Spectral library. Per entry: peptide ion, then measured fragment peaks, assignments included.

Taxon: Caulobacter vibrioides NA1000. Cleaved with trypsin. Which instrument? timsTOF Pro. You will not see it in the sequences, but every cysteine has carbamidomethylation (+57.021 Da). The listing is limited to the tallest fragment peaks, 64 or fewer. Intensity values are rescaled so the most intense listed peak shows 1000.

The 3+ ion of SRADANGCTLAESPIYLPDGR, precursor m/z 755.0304
232.14 <72> <y2+>
256.09 <38>
319.64 <32>
397.21 <46>
412.69 <47>
421.69 <34>
422.19 <34>
444.22 <279> <y4+>
446.22 <63>
456.18 <38>
458.68 <65> <b9-NH3++>
468.70 <34>
501.25 <35> <b5+>
501.74 <31>
508.29 <38>
515.24 <86>
537.85 <31>
550.25 <59> <b11-H2O++>
551.25 <83>
557.31 <343> <y5+>
559.25 <59>
559.26 <119> <b11++>
559.76 <164>
574.77 <42>
579.75 <39>
583.31 <36>
609.32 <37> <y11++>
614.77 <53> <b12-H2O++>
615.26 <41> <b12-NH3++>
623.77 <63> <b12++>
640.79 <33>
656.35 <35>
657.77 <84>
660.55 <40>
667.30 <195> <b13++>
672.30 <54> <b7+>
720.36 <300> <y6+>
750.30 <34>
758.36 <33>
760.36 <35>
764.38 <42>
772.88 <51>
773.36 <47>
795.37 <48>
810.39 <37>
833.45 <84> <y7+>
855.39 <42>
874.47 <76>
930.50 <1000> <y8+>
930.97 <34>
933.38 <105> <b9+>
957.91 <36>
1017.53 <155>
1017.53 <159> <y9+>
1046.47 <139> <b10+>
1117.50 <32> <b11+>
1118.51 <35> <b11+ iso1>
1146.57 <76> <y10+>
1217.63 <94> <y11+>
1246.55 <190> <b12+>
1315.56 <141> <b13-H2O+>
1788.89 <74>
1819.86 <106> <b17+>
2245.06 <109>
Certainty: 99%

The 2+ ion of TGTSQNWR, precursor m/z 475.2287
249.09 <78>
285.12 <81>
311.21 <117>
317.07 <85>
329.15 <83> <b4-H2O+>
339.14 <117>
346.57 <92>
350.67 <88>
361.20 <147> <y2+>
367.13 <100>
370.17 <142>
374.18 <145>
377.13 <117>
378.68 <104>
386.17 <95>
386.22 <105>
392.68 <112>
394.15 <107>
400.14 <88>
401.20 <78>
410.11 <135>
412.18 <81>
415.70 <109> <y7-H2O++>
422.17 <88>
424.17 <206>
428.11 <150>
441.19 <121>
444.71 <135>
447.72 <173>
450.13 <126>
454.98 <88>
457.28 <100>
458.22 <117> <y3-NH3+>
466.23 <159> <parent-H2O++>
517.75 <117>
551.16 <102>
573.25 <100>
585.30 <111>
589.81 <150>
590.26 <114>
603.30 <280> <y4+>
606.86 <90>
613.24 <142>
614.27 <119>
631.34 <114>
639.26 <98>
672.32 <105> <y5-H2O+>
690.32 <952> <y5+>
690.35 <135>
692.34 <83>
698.30 <102>
717.30 <86>
721.31 <83>
766.32 <97>
774.36 <92> <y6-NH3+>
791.38 <1000> <y6+>
813.35 <88>
815.37 <119>
830.38 <281> <y7-H2O+>
848.37 <117>
848.41 <171> <y7+>
849.41 <181>
858.39 <74>
890.34 <104>
Certainty: 99%

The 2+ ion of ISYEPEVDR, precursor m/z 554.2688
223.11 <36>
250.12 <72>
261.12 <104>
270.19 <50>
293.11 <69> <int YE>
299.11 <55>
308.16 <64> <y5++>
316.17 <58>
323.21 <54>
325.15 <38>
346.18 <149> <b3-H2O+>
355.09 <48>
362.13 <49>
370.22 <60>
379.20 <59>
389.21 <129> <y3+>
402.18 <38>
425.24 <49>
425.66 <105>
428.23 <64>
441.19 <57>
459.21 <54>
461.76 <56>
467.72 <49>
471.25 <54>
483.23 <47>
489.22 <49>
493.23 <151> <b4+>
498.71 <129>
522.28 <48>
523.25 <91>
530.22 <67>
531.25 <49>
533.73 <53>
549.16 <41>
551.23 <51>
598.28 <50> <y5-NH3+>
599.30 <41>
600.22 <62>
610.85 <68>
615.31 <1000> <y5+>
616.29 <47>
631.38 <44>
636.73 <69>
650.22 <60>
668.24 <50>
680.30 <54>
708.35 <54>
717.38 <52>
726.34 <112> <y6-H2O+>
744.34 <228>
744.35 <179> <y6+>
764.27 <47>
781.39 <64>
819.36 <38>
879.44 <67>
890.51 <42>
896.37 <39>
907.41 <309> <y7+>
907.44 <116>
980.43 <47>
994.45 <513> <y8+>
1014.60 <49>
1015.62 <48>
Certainty: 99%

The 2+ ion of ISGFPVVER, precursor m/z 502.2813
240.13 <50> <b3-H2O+>
258.14 <37> <b3+>
264.13 <26>
269.12 <10>
296.19 <26> <int PVV>
300.18 <87> <y5++>
302.15 <10> <int GFP>
359.21 <12>
360.19 <11>
377.22 <161> <a4+>
401.22 <28> <int GFPV>
403.24 <40>
404.23 <19>
405.21 <22> <b4+>
425.24 <15>
581.33 <14>
582.32 <75> <y5-NH3+>
599.35 <1000> <y5+>
602.35 <16>
729.39 <10> <y6-NH3+>
746.42 <59> <y6+>
793.45 <11>
803.44 <412> <y7+>
871.44 <19>
890.43 <15>
890.47 <584> <y8+>
900.45 <28>
Certainty: 99%